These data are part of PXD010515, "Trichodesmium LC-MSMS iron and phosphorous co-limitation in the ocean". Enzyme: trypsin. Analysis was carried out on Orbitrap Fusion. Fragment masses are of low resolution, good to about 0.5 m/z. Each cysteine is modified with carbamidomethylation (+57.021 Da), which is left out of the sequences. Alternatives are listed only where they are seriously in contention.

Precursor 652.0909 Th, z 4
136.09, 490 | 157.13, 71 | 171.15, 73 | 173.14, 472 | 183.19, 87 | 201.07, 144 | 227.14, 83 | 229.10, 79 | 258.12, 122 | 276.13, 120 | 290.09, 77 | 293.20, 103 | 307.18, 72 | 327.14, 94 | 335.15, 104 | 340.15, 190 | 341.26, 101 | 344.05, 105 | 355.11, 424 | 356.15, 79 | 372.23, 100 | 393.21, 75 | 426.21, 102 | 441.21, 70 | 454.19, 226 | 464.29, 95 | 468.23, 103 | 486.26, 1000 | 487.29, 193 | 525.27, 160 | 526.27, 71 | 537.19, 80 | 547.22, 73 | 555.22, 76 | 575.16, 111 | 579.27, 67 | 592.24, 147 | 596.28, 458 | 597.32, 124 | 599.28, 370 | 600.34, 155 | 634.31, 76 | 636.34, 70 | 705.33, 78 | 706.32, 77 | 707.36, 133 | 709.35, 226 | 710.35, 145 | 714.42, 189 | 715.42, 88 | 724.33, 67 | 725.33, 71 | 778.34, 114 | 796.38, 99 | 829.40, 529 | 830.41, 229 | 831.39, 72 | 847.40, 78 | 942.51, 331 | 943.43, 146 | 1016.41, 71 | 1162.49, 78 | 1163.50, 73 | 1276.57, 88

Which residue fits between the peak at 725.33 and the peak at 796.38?
Taking the difference yields 71.05, in agreement with alanine (A), residue mass 71.04.

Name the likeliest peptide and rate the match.
SLPEQVAAIYSGINGYLDDIPLEK - 0.99

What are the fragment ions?
136.09 immonium Y
173.14 a2
201.07 b2
258.12 y2-H2O
276.13 y2
372.23 y3-NH3
468.23 y4-H2O
486.26 y4
487.29 y4 13C
537.19 b5-H2O
555.22 b5
599.28 y5
600.34 y5 13C
636.34 b6-H2O
707.36 b7-H2O
714.42 y6
715.42 y6 13C
724.33 y13++
725.33 b7
778.34 b8-H2O
796.38 b8
829.40 y7
830.41 y7 13C
942.51 y8
943.43 y8 13C
1162.49 y10
1276.57 y11

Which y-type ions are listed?
y2, y4, y5, y6, y7, y8, y10, y11 and y13.

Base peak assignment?
Peak at m/z 486.26, assigned y4: the last 4 residues (PLEK), charge 1+.

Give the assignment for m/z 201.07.
The peak at m/z 201.07 is the ion b2, which here means the first 2 residues (SL), charge 1+.